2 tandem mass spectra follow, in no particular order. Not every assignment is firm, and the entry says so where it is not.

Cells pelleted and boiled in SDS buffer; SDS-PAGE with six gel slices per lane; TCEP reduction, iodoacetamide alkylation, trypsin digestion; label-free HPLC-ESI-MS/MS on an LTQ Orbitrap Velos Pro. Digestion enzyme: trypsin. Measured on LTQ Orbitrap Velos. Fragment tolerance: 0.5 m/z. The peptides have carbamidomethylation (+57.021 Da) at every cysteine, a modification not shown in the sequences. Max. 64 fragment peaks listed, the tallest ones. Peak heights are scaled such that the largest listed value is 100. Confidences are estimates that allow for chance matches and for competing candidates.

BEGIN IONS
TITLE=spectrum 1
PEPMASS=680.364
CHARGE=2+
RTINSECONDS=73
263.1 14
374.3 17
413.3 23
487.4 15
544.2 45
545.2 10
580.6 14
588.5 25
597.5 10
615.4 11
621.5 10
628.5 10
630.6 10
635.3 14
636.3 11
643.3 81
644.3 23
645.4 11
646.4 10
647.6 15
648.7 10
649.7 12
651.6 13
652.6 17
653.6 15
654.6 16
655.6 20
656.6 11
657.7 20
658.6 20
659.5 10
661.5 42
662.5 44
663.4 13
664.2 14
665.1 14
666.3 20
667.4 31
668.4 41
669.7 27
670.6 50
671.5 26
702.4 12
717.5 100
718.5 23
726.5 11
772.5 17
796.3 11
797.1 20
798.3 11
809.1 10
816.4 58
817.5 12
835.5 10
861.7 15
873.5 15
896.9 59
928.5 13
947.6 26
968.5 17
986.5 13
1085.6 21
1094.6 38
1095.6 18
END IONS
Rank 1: [-17.0265]-QSTLMVETLVQK (55%); [-17.0265]-QSTIMVETLVQK (30%)
I/L variants: identical fragment masses.
Explained peaks, taking the likeliest candidate: 374.3 is y(3), 413.3 is b(4), 487.4 is y(4), 544.2 is b(5), 545.2 is b(5) isotope, 588.5 is y(5), 643.3 is b(6), 644.3 is b(6) isotope, 717.5 is y(6), 718.5 is y(6) isotope, 772.5 is b(7), 816.4 is y(7), 817.5 is y(7) isotope, 873.5 is b(8), 947.6 is y(8), 968.5 is b(9)-H2O, 986.5 is b(9), 1085.6 is b(10)

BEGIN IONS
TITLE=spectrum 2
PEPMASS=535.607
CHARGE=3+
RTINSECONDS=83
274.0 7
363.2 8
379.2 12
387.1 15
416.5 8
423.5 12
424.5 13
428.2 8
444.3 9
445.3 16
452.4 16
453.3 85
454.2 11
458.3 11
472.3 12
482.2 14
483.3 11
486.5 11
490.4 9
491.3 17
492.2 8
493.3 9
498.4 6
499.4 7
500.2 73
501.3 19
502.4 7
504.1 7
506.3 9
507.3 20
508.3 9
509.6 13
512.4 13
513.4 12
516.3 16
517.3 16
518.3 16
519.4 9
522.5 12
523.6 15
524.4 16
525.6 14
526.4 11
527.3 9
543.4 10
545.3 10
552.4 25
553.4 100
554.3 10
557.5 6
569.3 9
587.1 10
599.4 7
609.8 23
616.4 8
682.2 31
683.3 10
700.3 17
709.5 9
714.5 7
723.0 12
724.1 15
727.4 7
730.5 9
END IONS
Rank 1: SADLISIGPM[+15.9949]LQGMR (75%); SADLISIGPMLQGM[+15.9949]R (25%)
Too few site-determining ions to place the modification firmly.
Explained peaks, taking the likeliest candidate: 274.0 is b(3), 363.2 is y(3), 379.2 is b(8)^2, 387.1 is b(4), 453.3 is y(8)^2, 482.2 is b(5)-H2O, 491.3 is y(4), 500.2 is b(5), 553.4 is y(10)^2, 569.3 is b(6)-H2O, 609.8 is y(11)^2, 700.3 is b(7), 724.1 is y(13)^2